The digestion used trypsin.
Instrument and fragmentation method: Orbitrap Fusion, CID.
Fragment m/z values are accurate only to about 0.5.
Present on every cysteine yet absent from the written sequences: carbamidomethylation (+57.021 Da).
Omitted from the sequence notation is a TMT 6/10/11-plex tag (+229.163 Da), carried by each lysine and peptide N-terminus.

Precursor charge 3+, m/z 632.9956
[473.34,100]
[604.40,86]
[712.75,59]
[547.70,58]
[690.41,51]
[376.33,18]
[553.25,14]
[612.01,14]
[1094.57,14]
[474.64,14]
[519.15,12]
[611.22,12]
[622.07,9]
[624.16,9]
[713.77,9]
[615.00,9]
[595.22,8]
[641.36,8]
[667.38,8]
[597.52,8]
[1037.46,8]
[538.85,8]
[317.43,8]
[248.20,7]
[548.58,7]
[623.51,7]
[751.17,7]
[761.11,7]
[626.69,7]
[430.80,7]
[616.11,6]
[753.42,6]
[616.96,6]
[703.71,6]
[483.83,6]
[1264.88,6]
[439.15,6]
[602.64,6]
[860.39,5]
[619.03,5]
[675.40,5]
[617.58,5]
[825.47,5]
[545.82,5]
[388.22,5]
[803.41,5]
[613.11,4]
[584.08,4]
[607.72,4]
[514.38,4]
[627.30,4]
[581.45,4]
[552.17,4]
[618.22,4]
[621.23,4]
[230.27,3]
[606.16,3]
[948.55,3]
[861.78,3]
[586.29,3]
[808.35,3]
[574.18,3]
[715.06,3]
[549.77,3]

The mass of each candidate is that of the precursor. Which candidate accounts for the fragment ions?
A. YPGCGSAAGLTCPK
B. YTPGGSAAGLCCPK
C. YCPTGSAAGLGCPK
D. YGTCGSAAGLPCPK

Option: C; peptide: YCPTGSAAGLGCPK.

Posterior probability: 99%
Peak identities: 376.33 -> y1 | 430.80 -> y6^2+ | 473.34 -> y2 | 474.64 -> b7-H2O^2+ | 483.83 -> b7^2+ | 519.15 -> b8^2+ | 547.70 -> b9^2+ | 553.25 -> b2 | 595.22 -> b10-H2O^2+ | 604.40 -> b10^2+ | 624.16 -> y11^2+ or b11-H2O^2+ | 690.41 -> y4 | 712.75 -> b12^2+ | 803.41 -> y5 | 808.35 -> b5 | 1037.46 -> b8 | 1094.57 -> b9